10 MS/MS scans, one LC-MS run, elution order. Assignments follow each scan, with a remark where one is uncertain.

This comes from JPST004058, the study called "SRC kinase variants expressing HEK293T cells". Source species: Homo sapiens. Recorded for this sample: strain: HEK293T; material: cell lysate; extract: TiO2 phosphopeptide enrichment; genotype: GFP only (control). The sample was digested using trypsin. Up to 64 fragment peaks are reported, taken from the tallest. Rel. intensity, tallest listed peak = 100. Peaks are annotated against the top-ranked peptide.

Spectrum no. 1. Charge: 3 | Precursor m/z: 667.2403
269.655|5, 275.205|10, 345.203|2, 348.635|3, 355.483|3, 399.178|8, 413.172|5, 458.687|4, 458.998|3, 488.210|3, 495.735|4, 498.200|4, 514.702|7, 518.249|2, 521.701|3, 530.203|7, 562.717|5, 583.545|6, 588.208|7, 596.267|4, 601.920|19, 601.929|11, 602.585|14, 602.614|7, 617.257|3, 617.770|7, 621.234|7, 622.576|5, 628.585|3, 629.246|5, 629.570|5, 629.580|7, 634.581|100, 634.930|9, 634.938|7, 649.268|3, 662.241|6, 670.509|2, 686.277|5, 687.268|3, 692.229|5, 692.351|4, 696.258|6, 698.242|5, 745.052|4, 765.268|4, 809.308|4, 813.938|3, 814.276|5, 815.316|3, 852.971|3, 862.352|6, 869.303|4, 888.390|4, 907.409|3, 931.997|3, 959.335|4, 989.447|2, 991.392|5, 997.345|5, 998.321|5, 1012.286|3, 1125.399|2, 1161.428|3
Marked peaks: parent-H3PO4 3+ 634.581; y9 2+ 588.208; b5 696.258; b9-H3PO4 2+ 562.717; y7 959.335; b5 2+ 348.635; y5 649.268
Leading candidate: KRS[Phospho]EDESET[Phospho]EDEEEK
Assignment confidence: 0.40
Other candidates: KRSEDES[Phospho]ET[Phospho]EDEEEK [0.30]; KRS[Phospho]EDES[Phospho]ETEDEEEK [0.20]
These differ only in where the modification sits.
Taxon: Homo sapiens

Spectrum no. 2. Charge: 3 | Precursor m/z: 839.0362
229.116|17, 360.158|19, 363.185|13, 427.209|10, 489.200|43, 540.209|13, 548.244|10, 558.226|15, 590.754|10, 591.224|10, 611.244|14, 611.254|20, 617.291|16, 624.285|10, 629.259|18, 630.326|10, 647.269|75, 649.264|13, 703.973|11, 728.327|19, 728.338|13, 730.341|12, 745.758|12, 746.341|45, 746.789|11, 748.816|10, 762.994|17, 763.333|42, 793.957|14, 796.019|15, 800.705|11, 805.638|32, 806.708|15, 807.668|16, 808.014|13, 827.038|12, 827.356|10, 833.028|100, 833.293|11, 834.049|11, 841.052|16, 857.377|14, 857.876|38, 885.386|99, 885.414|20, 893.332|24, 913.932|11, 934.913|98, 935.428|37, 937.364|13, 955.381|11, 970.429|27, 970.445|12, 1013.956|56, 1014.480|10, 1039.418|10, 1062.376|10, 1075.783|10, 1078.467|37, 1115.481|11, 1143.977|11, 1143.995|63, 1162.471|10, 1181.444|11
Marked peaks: parent-H2O 3+ 833.028; y16 2+ 885.386; y17 2+ 934.913; b6 647.269; y21 2+ 1143.995; y19 2+ 1013.956; b7 746.341; b4 489.200; y21 3+ M+1 763.333; y20 2+ 1078.467; y18 2+ 970.429; b7-H2O 728.327; b3 360.158; b6-H2O 629.259; b2 229.116; y21 3+ 762.994; y22 3+ 796.019; b5-H2O 558.226; y8 2+ 548.244; b22-NH3 2+ 1162.471
Leading candidate: EVMESAVGNSSGSGQNEES[Phospho]PRKR
Assignment confidence: 0.60
Other candidates: EVMESAVGNS[Phospho]SGSGQNEESPRKR [0.10]; EVMESAVGNSSGS[Phospho]GQNEESPRKR [0.10]; EVMESAVGNSS[Phospho]GSGQNEESPRKR [0.10]
These differ only in where the modification sits.
Taxon: Homo sapiens

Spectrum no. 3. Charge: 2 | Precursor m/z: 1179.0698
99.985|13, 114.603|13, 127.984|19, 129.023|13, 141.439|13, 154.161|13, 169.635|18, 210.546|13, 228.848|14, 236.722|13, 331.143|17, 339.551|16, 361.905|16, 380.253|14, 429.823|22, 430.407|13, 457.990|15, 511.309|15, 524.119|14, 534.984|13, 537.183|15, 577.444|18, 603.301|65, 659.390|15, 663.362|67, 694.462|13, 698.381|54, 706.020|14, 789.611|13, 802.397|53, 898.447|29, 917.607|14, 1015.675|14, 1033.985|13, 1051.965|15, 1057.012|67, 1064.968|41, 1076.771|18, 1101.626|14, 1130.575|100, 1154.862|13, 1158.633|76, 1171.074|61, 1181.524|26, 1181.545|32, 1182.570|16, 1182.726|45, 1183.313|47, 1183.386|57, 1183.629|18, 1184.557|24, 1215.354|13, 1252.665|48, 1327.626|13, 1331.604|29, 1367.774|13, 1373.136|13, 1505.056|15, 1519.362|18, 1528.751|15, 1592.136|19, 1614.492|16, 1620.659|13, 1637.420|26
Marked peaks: b21-H3PO4 2+ 1057.012; y5 603.301; y8 898.447; b13 1331.604
Leading candidate: T[Phospho]KPTQAAGPSSPQKPPTPEETK
Assignment confidence: 0.25
Other candidates: TKPTQAAGPS[Phospho]SPQKPPTPEETK [0.20]; TKPTQAAGPSS[Phospho]PQKPPTPEETK [0.15]
These differ only in where the modification sits.

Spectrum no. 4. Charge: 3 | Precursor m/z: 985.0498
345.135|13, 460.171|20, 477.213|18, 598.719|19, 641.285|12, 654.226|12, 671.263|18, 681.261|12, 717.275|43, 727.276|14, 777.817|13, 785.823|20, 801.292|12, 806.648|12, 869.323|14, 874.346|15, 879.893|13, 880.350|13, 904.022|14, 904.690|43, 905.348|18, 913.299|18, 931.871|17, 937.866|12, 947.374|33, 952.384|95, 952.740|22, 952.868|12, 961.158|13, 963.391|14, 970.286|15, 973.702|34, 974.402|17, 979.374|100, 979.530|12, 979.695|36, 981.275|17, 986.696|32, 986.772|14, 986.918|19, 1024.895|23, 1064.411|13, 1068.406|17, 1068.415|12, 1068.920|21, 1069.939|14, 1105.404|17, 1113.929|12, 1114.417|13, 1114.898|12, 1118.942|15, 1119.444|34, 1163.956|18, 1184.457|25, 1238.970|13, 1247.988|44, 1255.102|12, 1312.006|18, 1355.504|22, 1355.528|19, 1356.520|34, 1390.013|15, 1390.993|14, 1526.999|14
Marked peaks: parent-NH3 3+ 979.374; parent-H3PO4 3+ 952.384; b6 717.275; y20 2+ M+1 1119.444; y18 2+ 1024.895; y19 2+ M+1 1068.920; b4 460.171; b14 2+ 785.823; y24 2+ 1355.528; b8 905.348; y23 2+ 1312.006; y16 2+ 931.871; y20 2+ 1118.942; y15 2+ 874.346; b25 2+ 1390.013; y24 3+ 904.022; b13-H2O 2+ 727.276; y20-H3PO4 2+ 1069.939; b18-H2O 2+ 963.391; b20-H3PO4 2+ 1064.411; y22-NH3 2+ 1238.970; b7-NH3 801.292; y5 641.285; y19 2+ 1068.415
Leading candidate: DQSEQETSDADQHVTSNAS[Phospho]DSESSYR
Assignment confidence: 0.40
Other candidates: DQSEQETSDADQHVTS[Phospho]NASDSESSYR [0.20]; DQSEQETSDADQHVTSNASDS[Phospho]ESSYR [0.20]; DQSEQETSDADQHVT[Phospho]SNASDSESSYR [0.05]
These differ only in where the modification sits.
Taxon: Homo sapiens

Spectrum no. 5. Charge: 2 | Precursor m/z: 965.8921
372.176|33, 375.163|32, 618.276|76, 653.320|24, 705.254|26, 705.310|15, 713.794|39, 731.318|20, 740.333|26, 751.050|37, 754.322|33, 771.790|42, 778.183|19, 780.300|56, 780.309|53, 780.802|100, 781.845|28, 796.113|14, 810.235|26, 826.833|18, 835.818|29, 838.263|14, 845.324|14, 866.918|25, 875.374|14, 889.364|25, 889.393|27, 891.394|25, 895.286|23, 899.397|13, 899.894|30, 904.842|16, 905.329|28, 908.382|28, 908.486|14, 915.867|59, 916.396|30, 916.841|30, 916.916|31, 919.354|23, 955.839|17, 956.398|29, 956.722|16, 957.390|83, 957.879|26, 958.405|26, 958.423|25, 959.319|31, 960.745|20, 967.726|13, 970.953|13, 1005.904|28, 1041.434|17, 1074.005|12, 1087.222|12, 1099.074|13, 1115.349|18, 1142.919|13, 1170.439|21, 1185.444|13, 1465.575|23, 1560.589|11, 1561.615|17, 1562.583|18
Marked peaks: y13 2+ M+1 780.802; parent-NH3 2+ 957.390; y5 618.276; y13 2+ 780.300; y13-NH3 2+ 771.790; b3 372.176; internal PNY 375.163; y14-H2O 2+ 835.818; y8 889.393; y9-H3PO4 958.423; y13-H3PO4 2+ 731.318; b9-H3PO4 1041.434; y6 705.310; b7 875.374; y10 1185.444
Leading candidate: EIEPNYES[Phospho]PSSNNQDK
Assignment confidence: 0.90
Monoisotopic mass: 1929.7629 Da
Precursor error: +3.5 ppm
Cleavages seen: 6 of 15
Taxon: Homo sapiens

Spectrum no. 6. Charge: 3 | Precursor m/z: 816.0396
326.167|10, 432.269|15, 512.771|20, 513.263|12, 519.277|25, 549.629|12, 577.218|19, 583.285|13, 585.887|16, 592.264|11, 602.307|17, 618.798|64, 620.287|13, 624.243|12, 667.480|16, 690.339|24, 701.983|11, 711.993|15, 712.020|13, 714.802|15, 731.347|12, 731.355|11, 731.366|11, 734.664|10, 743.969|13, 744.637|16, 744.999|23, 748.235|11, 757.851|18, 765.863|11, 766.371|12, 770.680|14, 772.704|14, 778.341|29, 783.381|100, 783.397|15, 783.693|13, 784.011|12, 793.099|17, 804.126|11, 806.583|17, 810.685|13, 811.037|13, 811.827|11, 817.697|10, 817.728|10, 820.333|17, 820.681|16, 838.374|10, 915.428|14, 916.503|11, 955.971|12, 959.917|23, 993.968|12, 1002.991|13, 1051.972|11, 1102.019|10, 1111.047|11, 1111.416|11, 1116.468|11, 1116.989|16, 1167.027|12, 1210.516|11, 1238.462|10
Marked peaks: parent-H3PO4 3+ 783.381; y11 2+ 618.798; y20 3+ 778.341; y5 519.277; y6-H3PO4 602.307; b16-H3PO4 2+ 915.428; y18-H3PO4 2+ 1002.991; y14-H3PO4 2+ M+1 766.371; y20 2+ 1167.027; y13 2+ 731.355; y14-H3PO4 2+ 765.863; y18 2+ 1051.972; b10 1210.516; b3-H2O 326.167
Leading candidate: ITEVSC[Carbamidomethyl]KS[Phospho]PQPDPVKT[Phospho]PTSSK
Assignment confidence: 0.85
Monoisotopic mass: 2445.0900 Da
Precursor error: +2.9 ppm
Cleavages seen: 5 of 20
Taxon: Homo sapiens

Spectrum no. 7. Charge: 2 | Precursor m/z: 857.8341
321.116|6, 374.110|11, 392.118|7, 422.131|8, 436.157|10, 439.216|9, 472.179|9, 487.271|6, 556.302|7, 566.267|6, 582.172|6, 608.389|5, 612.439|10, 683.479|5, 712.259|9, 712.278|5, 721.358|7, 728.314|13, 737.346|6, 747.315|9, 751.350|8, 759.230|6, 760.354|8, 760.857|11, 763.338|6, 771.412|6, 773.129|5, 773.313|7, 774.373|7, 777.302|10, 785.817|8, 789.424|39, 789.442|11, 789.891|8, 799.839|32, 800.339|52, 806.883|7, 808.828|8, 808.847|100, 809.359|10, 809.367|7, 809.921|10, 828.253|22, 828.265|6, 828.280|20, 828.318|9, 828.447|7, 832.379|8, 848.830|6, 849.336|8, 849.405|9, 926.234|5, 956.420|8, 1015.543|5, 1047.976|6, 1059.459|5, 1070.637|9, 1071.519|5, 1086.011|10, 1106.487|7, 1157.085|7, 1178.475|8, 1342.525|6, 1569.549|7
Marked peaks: parent-H3PO4 2+ 808.847; y6 789.424; b4-H2O 374.110; y3 439.216; y7 956.420; b11-H3PO4 1178.475; parent-H2O 2+ M+1 849.336; b4 392.118; parent-H2O 2+ 848.830; b8-H3PO4 828.265; y6-H2O 771.412; b7 759.230; b8 926.234
Leading candidate: SGSC[Carbamidomethyl]SS[Phospho]LS[Phospho]PPRYEK
Assignment confidence: 0.30
Other candidates: SGSC[Carbamidomethyl]S[Phospho]SLS[Phospho]PPRYEK [0.25]; S[Phospho]GSC[Carbamidomethyl]SSLS[Phospho]PPRYEK [0.15]; SGS[Phospho]C[Carbamidomethyl]SSLS[Phospho]PPRYEK [0.15]
These differ only in where the modification sits.
Taxon: Homo sapiens

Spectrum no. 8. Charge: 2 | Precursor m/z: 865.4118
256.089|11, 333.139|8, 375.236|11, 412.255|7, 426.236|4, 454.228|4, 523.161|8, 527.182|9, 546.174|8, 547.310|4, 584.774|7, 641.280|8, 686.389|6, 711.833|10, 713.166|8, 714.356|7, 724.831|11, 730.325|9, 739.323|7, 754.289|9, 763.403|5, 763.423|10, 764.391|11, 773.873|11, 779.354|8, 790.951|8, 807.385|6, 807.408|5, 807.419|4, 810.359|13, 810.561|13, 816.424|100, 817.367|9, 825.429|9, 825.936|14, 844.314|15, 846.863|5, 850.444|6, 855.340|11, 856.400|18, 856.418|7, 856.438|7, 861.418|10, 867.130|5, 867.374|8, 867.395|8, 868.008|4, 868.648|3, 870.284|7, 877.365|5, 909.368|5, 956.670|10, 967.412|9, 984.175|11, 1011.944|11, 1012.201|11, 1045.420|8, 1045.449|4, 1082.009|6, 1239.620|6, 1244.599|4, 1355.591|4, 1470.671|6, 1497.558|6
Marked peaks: parent-H3PO4 2+ 816.424; parent-H2O 2+ 856.400; y3 375.236; b9 967.412; y9 1045.420; y7 763.403; y5 547.310; b13 1355.591
Leading candidate: LGSLSARS[Phospho]DSEATISR
Assignment confidence: 0.60
Other candidates: LGS[Phospho]LSARSDSEATISR [0.15]; LGSLS[Phospho]ARSDSEATISR [0.10]
These differ only in where the modification sits.
Taxon: Homo sapiens

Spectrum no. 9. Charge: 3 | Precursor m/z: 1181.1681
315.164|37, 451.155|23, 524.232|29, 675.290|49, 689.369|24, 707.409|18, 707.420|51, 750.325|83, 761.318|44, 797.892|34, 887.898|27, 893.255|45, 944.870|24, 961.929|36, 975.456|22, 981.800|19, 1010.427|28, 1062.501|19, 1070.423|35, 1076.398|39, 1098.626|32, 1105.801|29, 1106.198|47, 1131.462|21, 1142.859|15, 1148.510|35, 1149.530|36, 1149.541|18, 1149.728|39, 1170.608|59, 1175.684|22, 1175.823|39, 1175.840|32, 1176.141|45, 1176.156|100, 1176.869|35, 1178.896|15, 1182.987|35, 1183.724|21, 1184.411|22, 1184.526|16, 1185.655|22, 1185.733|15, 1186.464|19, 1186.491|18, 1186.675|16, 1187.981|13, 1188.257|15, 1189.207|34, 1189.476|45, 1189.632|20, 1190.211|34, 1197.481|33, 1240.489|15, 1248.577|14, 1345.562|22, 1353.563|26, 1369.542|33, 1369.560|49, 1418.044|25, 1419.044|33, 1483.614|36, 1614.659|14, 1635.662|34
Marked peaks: b8 750.325; y6 707.420; b3 315.164; y10 1149.530; y27 2+ 1483.614; parent-H3PO4 3+ 1148.510; b31 2+ 1635.662; b27 2+ 1418.044; y8 975.456; y9 1062.501; b24 2+ 1240.489; b23-H2O 2+ 1187.981
Leading candidate: LNSSSSSSSNSSNEREDFDSTSSSSST[Phospho]PPLQPR
Assignment confidence: 0.50
Other candidates: LNSSSSSSSNSSNEREDFDSTSSSSS[Phospho]TPPLQPR [0.20]; LNSSSSSSSNSSNEREDFDSTSSSS[Phospho]STPPLQPR [0.05]
These differ only in where the modification sits.

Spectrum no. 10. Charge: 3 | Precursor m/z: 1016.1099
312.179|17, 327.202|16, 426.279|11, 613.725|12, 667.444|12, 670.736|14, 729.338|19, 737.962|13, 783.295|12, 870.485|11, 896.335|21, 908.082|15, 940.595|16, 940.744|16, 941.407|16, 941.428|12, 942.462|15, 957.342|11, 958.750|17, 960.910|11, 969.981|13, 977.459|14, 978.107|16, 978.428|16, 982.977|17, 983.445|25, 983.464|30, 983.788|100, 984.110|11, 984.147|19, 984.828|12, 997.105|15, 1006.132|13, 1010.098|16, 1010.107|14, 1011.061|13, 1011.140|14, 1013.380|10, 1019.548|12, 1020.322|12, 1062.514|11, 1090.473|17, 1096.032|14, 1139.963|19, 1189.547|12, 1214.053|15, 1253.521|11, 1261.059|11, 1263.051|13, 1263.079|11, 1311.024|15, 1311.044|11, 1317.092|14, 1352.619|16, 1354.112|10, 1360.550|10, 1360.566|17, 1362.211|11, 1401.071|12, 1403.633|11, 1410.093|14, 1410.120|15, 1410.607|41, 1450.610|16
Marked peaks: y24 2+ M+1 1410.607; parent-H3PO4 3+ 983.445; y15 2+ 896.335; y19-H3PO4 2+ 1090.473; y23 2+ 1360.566; b25 2+ 1450.610; b3 327.202; y22 2+ 1311.024; y24 2+ 1410.093; parent-H2O 3+ 1010.107; b20-H3PO4 2+ 1096.032; y11 2+ 670.736; y13 2+ 783.295; b24 2+ 1401.071; y21 2+ 1253.521; b4 426.279
Leading candidate: NIVVDDITEQKPEPQDDGKS[Phospho]TES[Phospho]DVK
Assignment confidence: 0.50
Other candidates: NIVVDDITEQKPEPQDDGKS[Phospho]T[Phospho]ESDVK [0.25]; NIVVDDITEQKPEPQDDGKST[Phospho]ES[Phospho]DVK [0.15]
These differ only in where the modification sits.
Taxon: Homo sapiens